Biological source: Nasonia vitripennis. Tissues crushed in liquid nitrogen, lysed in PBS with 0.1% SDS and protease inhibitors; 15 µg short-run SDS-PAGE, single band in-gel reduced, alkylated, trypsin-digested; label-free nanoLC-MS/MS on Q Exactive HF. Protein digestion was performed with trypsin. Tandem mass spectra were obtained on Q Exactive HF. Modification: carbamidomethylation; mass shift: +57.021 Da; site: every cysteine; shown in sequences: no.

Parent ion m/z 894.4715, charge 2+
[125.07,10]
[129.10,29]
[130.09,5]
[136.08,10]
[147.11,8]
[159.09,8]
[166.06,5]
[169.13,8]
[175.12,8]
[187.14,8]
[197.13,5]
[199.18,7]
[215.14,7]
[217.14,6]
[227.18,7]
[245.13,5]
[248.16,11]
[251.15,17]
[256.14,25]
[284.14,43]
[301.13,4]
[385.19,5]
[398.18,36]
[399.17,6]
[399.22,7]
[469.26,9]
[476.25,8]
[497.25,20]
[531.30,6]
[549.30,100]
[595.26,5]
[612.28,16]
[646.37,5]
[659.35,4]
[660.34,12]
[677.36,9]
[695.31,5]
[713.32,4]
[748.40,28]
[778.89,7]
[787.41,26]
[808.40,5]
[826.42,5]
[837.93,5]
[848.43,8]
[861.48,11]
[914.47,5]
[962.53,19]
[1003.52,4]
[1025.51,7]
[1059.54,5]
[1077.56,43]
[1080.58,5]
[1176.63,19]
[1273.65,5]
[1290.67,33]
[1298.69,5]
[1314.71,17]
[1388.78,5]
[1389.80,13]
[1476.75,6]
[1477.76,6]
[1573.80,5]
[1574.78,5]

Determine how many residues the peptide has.
The peptide has 16 residues.

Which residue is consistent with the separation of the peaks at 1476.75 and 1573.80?
The difference is 97.05, which corresponds to proline (P), residue mass 97.05.

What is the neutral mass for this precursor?
1786.928 Da, the result of (m/z minus 1.00728) times 2.

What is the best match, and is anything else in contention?
LTPWNVDTIAQPGFTK, very strong

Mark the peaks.
- y5+, 549.30
- internal-PW, 284.14
- y10+, 1077.56
- y12+, 1290.67
- y1-H2O+, 129.10
- y7+, 748.40
- y14++, 787.41
- internal-PW-CO, 256.14
- internal-PWNV, 497.25
- y9+, 962.53
- y11+, 1176.63
- internal-PWNVD, 612.28
- y6-NH3+, 660.34
- y8+, 861.48
- y2+, 248.16
- y6+, 677.36
- y1+, 147.11
- immonium W, 159.09
- a2+, 187.14
- b2+, 215.14
- y14-NH3++, 778.89
- y13+ isotope, 1477.76
- y5-H2O+, 531.30
- y13+, 1476.75
- y1-NH3+, 130.09
- b2-H2O+, 197.13
- y14+, 1573.80
- internal-TPW, 385.19
- b7-H2O+, 808.40
- y12-NH3+, 1273.65
- y10-H2O+, 1059.54
- b7+, 826.42
- y15++, 837.93
- internal-PWNVDT, 713.32
- y6-H2O+, 659.35
- internal-WN, 301.13

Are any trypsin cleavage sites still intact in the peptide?
Zero.

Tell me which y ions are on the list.
y1, y2, y5, y6, y7, y8, y9, y10, y11, y12, y13, y14 and y15.